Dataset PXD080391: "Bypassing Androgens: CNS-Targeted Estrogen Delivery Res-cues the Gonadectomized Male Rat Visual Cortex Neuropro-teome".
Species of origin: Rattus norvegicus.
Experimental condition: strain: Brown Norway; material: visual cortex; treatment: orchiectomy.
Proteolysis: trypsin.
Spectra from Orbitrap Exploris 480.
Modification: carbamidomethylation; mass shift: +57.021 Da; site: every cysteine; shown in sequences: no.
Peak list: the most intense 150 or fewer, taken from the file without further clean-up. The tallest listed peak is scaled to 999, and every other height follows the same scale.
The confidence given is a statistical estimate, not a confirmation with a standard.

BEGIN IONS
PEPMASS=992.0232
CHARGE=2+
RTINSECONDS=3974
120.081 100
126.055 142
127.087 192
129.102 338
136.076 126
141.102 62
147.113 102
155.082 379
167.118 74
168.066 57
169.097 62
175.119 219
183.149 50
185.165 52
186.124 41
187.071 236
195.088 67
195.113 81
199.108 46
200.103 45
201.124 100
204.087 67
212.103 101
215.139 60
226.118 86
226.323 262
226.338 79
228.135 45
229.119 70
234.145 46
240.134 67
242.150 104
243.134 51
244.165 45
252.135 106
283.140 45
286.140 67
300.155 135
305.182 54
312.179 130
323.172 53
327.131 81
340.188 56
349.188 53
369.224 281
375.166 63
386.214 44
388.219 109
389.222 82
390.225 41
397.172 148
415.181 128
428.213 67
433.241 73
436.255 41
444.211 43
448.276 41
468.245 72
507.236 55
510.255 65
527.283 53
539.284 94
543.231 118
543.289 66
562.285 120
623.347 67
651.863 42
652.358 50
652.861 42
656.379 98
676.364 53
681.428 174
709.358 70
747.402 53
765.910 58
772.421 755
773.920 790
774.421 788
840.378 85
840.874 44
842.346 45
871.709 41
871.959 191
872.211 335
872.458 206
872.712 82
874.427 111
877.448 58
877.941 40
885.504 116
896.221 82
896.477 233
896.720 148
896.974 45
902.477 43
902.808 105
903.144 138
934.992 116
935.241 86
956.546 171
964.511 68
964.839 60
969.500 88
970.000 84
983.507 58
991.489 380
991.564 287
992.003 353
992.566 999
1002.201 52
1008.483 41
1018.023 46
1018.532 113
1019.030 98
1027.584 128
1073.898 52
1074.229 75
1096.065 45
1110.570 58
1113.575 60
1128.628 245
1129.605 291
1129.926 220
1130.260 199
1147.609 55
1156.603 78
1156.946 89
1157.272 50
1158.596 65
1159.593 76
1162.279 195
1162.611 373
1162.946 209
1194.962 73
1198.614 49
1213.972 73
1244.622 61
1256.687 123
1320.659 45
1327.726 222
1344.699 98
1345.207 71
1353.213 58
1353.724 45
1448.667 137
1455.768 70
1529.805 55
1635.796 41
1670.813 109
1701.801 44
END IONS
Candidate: EVGELQAQTAALPLEQASK
Conf.: very strong, 99%
Modified residues: none
Chemical formula: C85H143N23O31
Calculated monoisotopic mass: 1982.0320 Da
Error: -0.1 ppm
Share of listed intensity explained: 20%
Cleavages seen: 15 of 18
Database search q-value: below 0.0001
Peak assignments: y7 (772.421); y1-H2O (129.102); y11 (1128.628); y13 (1327.726); y9 (956.546); b4-H2O (397.172); int GEL (300.155); b4 (415.181); y10 (1027.584); y12 (1256.687); y5 (562.285); y8 (885.504); y1 (147.113); a2 (201.124); int PLEQA (539.284); y4 (433.241); int PLEQ (468.245); b2 (229.119); b7-H2O (709.358); int GELQ (428.213); b3 (286.140); b5-H2O (510.255); precursor-NH3++ (983.507); int PLE (340.188); y3 (305.182); y2 (234.145)